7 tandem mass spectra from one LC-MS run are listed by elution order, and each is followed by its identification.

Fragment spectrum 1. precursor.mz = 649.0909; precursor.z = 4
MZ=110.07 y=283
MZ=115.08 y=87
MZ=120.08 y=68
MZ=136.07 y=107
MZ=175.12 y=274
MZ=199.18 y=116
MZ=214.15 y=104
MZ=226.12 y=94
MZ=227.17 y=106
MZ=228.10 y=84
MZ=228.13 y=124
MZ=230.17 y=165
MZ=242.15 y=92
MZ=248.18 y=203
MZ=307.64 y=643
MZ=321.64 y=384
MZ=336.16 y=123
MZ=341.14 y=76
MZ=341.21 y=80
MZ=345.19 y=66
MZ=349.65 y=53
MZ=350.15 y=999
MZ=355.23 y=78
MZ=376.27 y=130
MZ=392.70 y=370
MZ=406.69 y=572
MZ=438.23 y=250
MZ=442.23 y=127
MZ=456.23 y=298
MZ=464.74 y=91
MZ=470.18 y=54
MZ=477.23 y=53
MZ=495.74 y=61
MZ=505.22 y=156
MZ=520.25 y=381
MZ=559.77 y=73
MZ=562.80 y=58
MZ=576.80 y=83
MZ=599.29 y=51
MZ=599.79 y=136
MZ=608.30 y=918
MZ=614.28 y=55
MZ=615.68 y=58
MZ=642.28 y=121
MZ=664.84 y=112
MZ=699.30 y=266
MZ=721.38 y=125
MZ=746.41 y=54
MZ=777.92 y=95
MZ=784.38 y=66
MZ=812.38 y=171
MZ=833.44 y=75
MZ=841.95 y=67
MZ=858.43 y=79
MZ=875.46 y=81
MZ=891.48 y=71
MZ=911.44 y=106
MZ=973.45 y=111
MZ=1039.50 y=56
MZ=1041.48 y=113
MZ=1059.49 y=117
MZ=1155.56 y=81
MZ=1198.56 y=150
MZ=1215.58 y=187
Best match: [+229.1629]-DC[+57.0215]HGLVQILIPQDESAASVRR
Conf.: very strong, 99%
Share of listed intensity explained: 76%; Species: Mus musculus
Peaks accounted for: y1 = 175.12, y7 = 746.41, y8 = 875.46, y8++ = 438.23, y9++ = 495.74, y10++ = 559.77, y11 = 1215.58, y11++ = 608.30, y12++ = 664.84, y13++ = 721.38, y14++ = 777.92, y15++ = 841.95, y16++ = 891.48, b1 = 345.19, b2 = 505.22, b3 = 642.28, b3++ = 321.64, b4 = 699.30, b4++ = 350.15, b5 = 812.38, b5++ = 406.69, b6 = 911.44, b6++ = 456.23, b7 = 1039.50, b7++ = 520.25, b8++ = 576.80, y8-NH3 = 858.43, y9-NH3 = 973.45, y11-NH3 = 1198.56, y11-H2O++ = 599.29, y11-NH3++ = 599.79, y15-NH3++ = 833.44, a2 = 477.23, a3 = 614.28, a5 = 784.38, internal IL-CO = 199.18, internal QI-CO = 214.15, internal PQ = 226.12, internal IL = 227.17, internal VQ = 228.13, internal QI = 242.15, internal PQD = 341.14, internal LVQ = 341.21, internal QIL = 355.23, internal PQDE = 470.18, imm(H) = 110.07, intact tag = 230.17

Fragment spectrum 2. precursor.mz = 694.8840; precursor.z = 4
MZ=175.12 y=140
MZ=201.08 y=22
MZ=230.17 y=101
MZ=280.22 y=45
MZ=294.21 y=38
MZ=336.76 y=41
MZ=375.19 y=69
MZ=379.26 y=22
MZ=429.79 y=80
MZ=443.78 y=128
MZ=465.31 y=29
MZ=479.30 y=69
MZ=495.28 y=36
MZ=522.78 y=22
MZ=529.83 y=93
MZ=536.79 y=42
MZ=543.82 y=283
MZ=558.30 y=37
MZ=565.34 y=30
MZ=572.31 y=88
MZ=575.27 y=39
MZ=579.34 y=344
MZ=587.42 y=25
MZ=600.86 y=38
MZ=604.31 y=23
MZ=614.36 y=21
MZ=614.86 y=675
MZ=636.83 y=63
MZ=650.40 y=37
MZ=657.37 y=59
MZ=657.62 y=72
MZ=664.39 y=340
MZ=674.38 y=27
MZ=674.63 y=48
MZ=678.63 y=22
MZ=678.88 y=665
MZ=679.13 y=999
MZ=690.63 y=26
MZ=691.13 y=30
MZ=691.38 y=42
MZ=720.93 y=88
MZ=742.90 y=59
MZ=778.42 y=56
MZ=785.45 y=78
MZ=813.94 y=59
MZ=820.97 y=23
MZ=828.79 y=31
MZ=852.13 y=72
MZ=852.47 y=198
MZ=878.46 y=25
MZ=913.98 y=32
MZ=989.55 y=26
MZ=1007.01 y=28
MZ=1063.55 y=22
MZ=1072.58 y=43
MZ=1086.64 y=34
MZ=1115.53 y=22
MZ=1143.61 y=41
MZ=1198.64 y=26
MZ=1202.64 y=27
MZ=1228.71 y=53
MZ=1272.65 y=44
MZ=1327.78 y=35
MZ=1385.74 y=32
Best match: [+229.1629]-K[+229.1629]IGEAEAAVIEAM[+15.9949]GK[+229.1629]AEAER
Conf.: very strong, 99%
Share of listed intensity explained: 75%; Species: Mus musculus
Peaks accounted for: y1 = 175.12, y3 = 375.19, y5 = 575.27, y7 = 989.55, y7++ = 495.28, y9++ = 604.31, b1 = 587.42, b1++ = 294.21, b3++ = 379.26, b4++ = 443.78, b5++ = 479.30, b6 = 1086.64, b6++ = 543.82, b7++ = 579.34, b8 = 1228.71, b8++ = 614.86, b9 = 1327.78, b9++ = 664.39, b10++ = 720.93, b11++ = 785.45, b12++ = 820.97, y8-CH4SO = 1072.58, y9-CH4SO = 1143.61, y9-CH4SO++ = 572.31, y10-CH4SO = 1272.65, y11-CH4SO = 1385.74, prec-CH4SO++++ = 678.88, prec-NH3++++ = 690.63, internal EA = 201.08, intact tag = 230.17, prec-CH4SO++++ 13C = 679.13

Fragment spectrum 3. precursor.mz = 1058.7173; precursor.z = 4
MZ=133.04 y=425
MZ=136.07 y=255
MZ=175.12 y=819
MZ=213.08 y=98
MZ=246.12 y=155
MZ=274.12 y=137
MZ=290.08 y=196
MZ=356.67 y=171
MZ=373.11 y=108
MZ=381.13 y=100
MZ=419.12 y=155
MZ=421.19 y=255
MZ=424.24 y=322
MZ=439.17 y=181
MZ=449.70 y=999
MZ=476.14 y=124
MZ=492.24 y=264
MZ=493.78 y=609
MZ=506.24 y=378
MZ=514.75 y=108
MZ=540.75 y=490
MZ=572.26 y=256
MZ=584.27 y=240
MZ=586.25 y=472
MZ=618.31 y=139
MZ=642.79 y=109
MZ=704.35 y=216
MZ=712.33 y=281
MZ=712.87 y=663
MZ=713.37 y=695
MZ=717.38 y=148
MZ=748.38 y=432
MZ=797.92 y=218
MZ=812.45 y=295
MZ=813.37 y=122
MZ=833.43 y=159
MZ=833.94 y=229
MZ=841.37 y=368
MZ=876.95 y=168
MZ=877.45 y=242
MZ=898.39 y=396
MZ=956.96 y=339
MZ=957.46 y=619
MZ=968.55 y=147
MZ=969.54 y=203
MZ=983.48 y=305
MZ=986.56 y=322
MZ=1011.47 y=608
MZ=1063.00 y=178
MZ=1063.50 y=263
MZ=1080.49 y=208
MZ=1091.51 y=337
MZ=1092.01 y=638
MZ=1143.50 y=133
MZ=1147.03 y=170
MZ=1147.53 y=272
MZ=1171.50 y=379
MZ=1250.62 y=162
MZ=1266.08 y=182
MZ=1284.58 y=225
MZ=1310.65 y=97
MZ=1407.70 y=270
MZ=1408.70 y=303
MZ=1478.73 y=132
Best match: [+229.1629]-GHC[+57.0215]QEGLC[+57.0215]IC[+57.0215]EEGYQGPDC[+57.0215]SAVAPPEDLRVAGISDR
Conf.: very strong, 99%
Share of listed intensity explained: 89%; Species: Mus musculus
Peaks accounted for: y1 = 175.12, y6 = 618.31, y7 = 717.38, y9 = 986.56, y9++ = 493.78, y13++ = 712.87, y14++ = 748.38, y15++ = 797.92, y16++ = 833.43, y17++ = 876.95, y18++ = 956.96, y20++ = 1063.00, y21++ = 1091.51, b2 = 424.24, b3 = 584.27, b4 = 712.33, b4++ = 356.67, b5 = 841.37, b5++ = 421.19, b6 = 898.39, b6++ = 449.70, b7 = 1011.47, b7++ = 506.24, b8 = 1171.50, b8++ = 586.25, b9 = 1284.58, b9++ = 642.79, y9-H2O = 968.55, y9-NH3 = 969.54, y12-NH3 = 1310.65, y13-NH3 = 1407.70, y13-NH3++ = 704.35, y14-NH3 = 1478.73, y22-NH3++ = 1147.03, a5 = 813.37, a7 = 983.48, a8 = 1143.50, internal PD = 213.08, internal LC[+57.0215]-CO = 246.12, internal LC[+57.0215] = 274.12, internal C[+57.0215]E = 290.08, internal PDC[+57.0215] = 373.11, internal C[+57.0215]EE = 419.12, internal PPED = 439.17, internal C[+57.0215]EEG = 476.14, imm(C(cam)) = 133.04, imm(Y) = 136.07, y13++ 13C = 713.37, y16++ 13C = 833.94, y17++ 13C = 877.45, y18++ 13C = 957.46, y20++ 13C = 1063.50, y21++ 13C = 1092.01, y22-NH3++ 13C = 1147.53, y13-NH3 13C = 1408.70

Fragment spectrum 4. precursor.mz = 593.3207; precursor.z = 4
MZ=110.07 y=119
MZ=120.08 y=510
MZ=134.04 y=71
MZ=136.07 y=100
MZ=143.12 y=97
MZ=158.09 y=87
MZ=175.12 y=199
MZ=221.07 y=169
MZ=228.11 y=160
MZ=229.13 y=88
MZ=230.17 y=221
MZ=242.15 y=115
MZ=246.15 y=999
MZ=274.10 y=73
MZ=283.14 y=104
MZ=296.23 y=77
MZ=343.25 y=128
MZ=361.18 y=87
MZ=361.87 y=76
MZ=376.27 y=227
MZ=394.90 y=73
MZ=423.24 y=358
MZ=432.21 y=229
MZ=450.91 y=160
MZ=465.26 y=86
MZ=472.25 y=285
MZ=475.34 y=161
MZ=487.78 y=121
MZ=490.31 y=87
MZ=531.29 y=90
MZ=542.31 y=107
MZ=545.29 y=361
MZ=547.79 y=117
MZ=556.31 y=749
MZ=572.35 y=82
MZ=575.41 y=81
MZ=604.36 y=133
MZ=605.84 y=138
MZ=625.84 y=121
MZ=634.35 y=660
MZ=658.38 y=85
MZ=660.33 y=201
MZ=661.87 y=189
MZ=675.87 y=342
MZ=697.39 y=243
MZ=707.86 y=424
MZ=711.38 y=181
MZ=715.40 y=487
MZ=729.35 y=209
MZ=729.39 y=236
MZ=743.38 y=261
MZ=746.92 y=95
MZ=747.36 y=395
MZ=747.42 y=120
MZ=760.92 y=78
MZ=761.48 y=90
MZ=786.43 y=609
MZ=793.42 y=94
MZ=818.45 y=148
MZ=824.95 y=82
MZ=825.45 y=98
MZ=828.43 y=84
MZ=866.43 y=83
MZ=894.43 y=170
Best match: [+229.1629]-LFNVDRHVGM[+15.9949]AVAGLLADAR
Conf.: very strong, 99%
Share of listed intensity explained: 64%; Species: Mus musculus
Peaks accounted for: y1 = 175.12, y2 = 246.15, y3 = 361.18, y4 = 432.21, y5 = 545.29, y6 = 658.38, y7 = 715.40, y8 = 786.43, b1 = 343.25, b2 = 490.31, b3 = 604.36, b5 = 818.45, b6++ = 487.78, b7++ = 556.31, b8++ = 605.84, b9++ = 634.35, b9+++ = 423.24, b10++ = 707.86, b10+++ = 472.25, b11++ = 743.38, b13++ = 828.43, y1-NH3 = 158.09, y2-NH3 = 229.13, y7-H2O = 697.39, b7-NH3++ = 547.79, b9-NH3++ = 625.84, internal AVA = 242.15, imm(H) = 110.07, imm(F) = 120.08, intact tag = 230.17

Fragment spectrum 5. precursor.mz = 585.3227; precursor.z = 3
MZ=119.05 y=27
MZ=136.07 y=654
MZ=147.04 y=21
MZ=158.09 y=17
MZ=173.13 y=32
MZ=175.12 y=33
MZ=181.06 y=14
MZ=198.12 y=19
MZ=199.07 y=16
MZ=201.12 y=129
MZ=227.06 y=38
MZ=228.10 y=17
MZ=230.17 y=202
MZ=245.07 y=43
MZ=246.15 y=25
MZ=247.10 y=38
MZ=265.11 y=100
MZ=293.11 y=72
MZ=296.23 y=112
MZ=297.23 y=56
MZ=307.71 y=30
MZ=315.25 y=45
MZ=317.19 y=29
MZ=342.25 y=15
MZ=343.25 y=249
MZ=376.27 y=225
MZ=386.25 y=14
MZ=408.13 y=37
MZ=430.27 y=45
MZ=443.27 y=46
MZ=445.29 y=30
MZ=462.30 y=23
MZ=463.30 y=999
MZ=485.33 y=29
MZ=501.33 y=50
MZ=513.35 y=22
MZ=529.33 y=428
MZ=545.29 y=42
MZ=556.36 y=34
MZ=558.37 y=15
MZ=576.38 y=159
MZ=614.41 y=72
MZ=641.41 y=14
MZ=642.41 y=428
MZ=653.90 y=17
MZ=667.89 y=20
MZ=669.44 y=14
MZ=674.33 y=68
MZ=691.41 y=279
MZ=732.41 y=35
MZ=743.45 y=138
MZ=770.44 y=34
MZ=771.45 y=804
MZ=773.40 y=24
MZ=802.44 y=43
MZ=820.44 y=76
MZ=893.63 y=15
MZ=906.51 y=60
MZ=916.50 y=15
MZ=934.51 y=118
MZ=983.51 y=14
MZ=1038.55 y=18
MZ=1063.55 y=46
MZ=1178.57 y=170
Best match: [+229.1629]-LWLEYEDISK[+229.1629]
Conf.: very strong, 99%
Share of listed intensity explained: 85%; Species: Mus musculus
Peaks accounted for: y1 = 376.27, y2 = 463.30, y3 = 576.38, y4 = 691.41, y5 = 820.44, y6 = 983.51, b1 = 343.25, b2 = 529.33, b3 = 642.41, b4 = 771.45, b5 = 934.51, b6 = 1063.55, b7 = 1178.57, y2-H2O = 445.29, y3-H2O = 558.37, y5-H2O = 802.44, b5-H2O = 916.50, a1 = 315.25, a2 = 501.33, a3 = 614.41, a4 = 743.45, a5 = 906.51, internal IS-CO = 173.13, internal IS = 201.12, internal ED-H2O = 227.06, internal ED = 245.07, internal EY-CO = 265.11, internal EY = 293.11, internal YED = 408.13, imm(Y) = 136.07, intact tag = 230.17

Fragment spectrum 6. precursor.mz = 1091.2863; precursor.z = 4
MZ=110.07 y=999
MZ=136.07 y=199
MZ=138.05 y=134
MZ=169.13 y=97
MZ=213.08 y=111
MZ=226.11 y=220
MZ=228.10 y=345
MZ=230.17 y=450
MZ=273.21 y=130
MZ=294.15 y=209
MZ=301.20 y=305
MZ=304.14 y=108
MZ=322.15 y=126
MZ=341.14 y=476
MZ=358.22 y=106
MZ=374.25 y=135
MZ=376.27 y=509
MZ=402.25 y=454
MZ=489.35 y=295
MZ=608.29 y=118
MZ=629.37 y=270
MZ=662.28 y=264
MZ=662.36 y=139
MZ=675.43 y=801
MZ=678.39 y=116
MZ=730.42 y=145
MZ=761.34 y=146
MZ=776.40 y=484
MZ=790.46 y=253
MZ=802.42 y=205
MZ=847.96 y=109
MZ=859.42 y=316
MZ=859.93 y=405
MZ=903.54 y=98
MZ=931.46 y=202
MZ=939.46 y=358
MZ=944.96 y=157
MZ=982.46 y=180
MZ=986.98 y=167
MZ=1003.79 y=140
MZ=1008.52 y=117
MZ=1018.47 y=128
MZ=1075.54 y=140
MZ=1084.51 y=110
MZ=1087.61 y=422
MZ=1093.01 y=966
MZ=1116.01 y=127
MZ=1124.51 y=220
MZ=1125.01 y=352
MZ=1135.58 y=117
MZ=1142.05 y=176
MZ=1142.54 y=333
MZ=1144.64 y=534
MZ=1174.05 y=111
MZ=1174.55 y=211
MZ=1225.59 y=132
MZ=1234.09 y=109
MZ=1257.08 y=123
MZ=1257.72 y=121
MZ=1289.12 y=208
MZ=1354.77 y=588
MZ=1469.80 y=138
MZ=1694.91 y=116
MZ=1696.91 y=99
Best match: [+229.1629]-ATPYNYPVPVRDDGNM[+15.9949]PDVPSHPQDPLGPSLDWLK[+229.1629]
Conf.: very strong, 99%
Share of listed intensity explained: 70%; Species: Mus musculus
Peaks accounted for: y1 = 376.27, y2 = 489.35, y3 = 675.43, y4 = 790.46, y5 = 903.54, y7 = 1087.61, y8 = 1144.64, y9 = 1257.72, y10 = 1354.77, y11 = 1469.80, y13 = 1694.91, y13++ = 847.96, y16++ = 1008.52, b1 = 301.20, b2 = 402.25, b4 = 662.36, b5 = 776.40, b6 = 939.46, b8 = 1135.58, b13++ = 859.42, b15++ = 944.96, b16++ = 1018.47, b18++ = 1124.51, b19++ = 1174.05, b21-H2O++ = 1257.08, a1 = 273.21, a2 = 374.25, internal PD = 213.08, internal PQ = 226.11, internal PSH-H2O = 304.14, internal PSH = 322.15, internal PQD = 341.14, internal PQDPLG = 608.29, internal PSHPQD = 662.28, imm(H) = 110.07, imm(Y) = 136.07, intact tag = 230.17, b13++ 13C = 859.93, b18++ 13C = 1125.01, b19++ 13C = 1174.55

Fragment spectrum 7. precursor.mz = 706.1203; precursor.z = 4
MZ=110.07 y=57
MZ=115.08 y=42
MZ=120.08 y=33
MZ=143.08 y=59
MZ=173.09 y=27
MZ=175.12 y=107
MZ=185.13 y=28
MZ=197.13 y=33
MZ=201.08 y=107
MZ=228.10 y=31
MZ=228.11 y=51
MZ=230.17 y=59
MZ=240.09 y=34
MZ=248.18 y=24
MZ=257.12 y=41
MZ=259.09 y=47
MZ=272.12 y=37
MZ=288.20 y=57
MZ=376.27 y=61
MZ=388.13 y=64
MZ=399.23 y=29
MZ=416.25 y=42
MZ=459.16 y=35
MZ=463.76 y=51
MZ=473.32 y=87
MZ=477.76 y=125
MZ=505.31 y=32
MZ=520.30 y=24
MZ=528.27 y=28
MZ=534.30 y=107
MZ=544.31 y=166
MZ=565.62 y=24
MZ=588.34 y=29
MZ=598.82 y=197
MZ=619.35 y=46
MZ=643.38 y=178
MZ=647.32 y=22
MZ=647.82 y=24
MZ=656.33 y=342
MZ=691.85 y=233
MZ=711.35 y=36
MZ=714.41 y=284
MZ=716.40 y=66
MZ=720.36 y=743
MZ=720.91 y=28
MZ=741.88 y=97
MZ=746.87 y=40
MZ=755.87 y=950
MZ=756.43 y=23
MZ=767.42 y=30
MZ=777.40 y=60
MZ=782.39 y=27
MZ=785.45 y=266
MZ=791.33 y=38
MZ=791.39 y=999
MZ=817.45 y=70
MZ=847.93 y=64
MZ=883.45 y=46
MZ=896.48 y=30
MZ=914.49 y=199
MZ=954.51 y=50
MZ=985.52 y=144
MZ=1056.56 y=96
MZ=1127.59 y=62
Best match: [+229.1629]-TSVAQTHLEDAGAAIAAAEAAVQQLR
Conf.: very strong, 99%
Share of listed intensity explained: 87%; Species: Mus musculus
Peaks accounted for: y1 = 175.12, y2 = 288.20, y3 = 416.25, y4 = 544.31, y5 = 643.38, y6 = 714.41, y7 = 785.45, y8 = 914.49, y9 = 985.52, y10 = 1056.56, y11 = 1127.59, b4 = 588.34, b5 = 716.40, b6 = 817.45, b7 = 954.51, b7++ = 477.76, b8++ = 534.30, b9++ = 598.82, b10++ = 656.33, b11++ = 691.85, b12++ = 720.36, b13++ = 755.87, b14++ = 791.39, b15++ = 847.93, b16++ = 883.45, y3-NH3 = 399.23, y8-H2O = 896.48, b10-H2O++ = 647.32, b10-NH3++ = 647.82, b12-H2O++ = 711.35, b13-H2O++ = 746.87, b14-H2O++ = 782.39, internal AA-CO = 115.08, internal AA = 143.08, internal AE-CO = 173.09, internal AI = 185.13, internal AE = 201.08, internal QQ = 257.12, internal AAE = 272.12, imm(H) = 110.07, intact tag = 230.17

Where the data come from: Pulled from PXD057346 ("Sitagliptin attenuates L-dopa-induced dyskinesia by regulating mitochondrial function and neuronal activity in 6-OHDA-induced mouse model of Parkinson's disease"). Source species: Mus musculus. The sample: run type: fraction series; material: striatum; mixed conditions: vehicle + L-dopa and sitagliptin + L-dopa; fraction: fraction 03. Protease used: trypsin. The peptide ions were fragmented by HCD; the mass spectrometer was Orbitrap Exploris 240.